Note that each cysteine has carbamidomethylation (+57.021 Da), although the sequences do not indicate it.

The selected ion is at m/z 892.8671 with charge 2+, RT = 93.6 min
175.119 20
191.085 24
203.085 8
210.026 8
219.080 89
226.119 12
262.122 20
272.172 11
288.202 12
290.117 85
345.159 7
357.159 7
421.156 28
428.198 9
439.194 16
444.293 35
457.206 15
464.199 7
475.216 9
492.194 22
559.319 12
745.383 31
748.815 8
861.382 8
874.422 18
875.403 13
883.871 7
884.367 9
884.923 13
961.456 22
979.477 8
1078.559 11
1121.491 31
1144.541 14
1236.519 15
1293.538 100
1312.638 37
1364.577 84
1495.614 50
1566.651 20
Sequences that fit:
1. M[Oxidation]AAMAGDCSEGEDGVIR 0.99
Elemental formula: C68H113N21O29S3 | Mass error: +1.2 ppm | Share of listed intensity explained: 80% | Backbone bonds with an ion: 13 of 16 | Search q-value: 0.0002 | Measured neutral mass: 1783.720 Da | Order not shown by the fragments: M1-A2, G11-E12, G14-V15
Annotation: 175.119 y1 | 288.202 y2 | 444.293 y4 | 559.319 y5 | 745.383 y7 | 874.422 y8 | 961.456 y9 | 1121.491 y10 | 1236.519 y11 | 1293.538 y12 | 1364.577 y13 | 1495.614 y14 | 1566.651 y15 | 219.080 b2 | 290.117 b3 | 421.156 b4 | 492.194 b5 | 226.119 b3-CH4SO | 357.159 b4-CH4SO | 428.198 b5-CH4SO | 191.085 a2 | 262.122 a3 | 464.199 a5 | 203.085 internal AM | 345.159 internal AAMA

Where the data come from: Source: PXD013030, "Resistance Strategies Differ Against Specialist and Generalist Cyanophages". The study examines how naturally resistant marine Synechococcus cyanobacteria resist infection by specialist and generalist cyanophages, and whether resistance acts outside the cell (blocking entry) or inside it (arrest during infection). Proteomics was run on cyanobacterial cultures infected with cyanophages, plus an uninfected culture. Recorded for this sample: organism: Synechococcus; treatment: cyanophage infection. Protease for the digest: trypsin. Instrument = Q Exactive; fragmentation = HCD.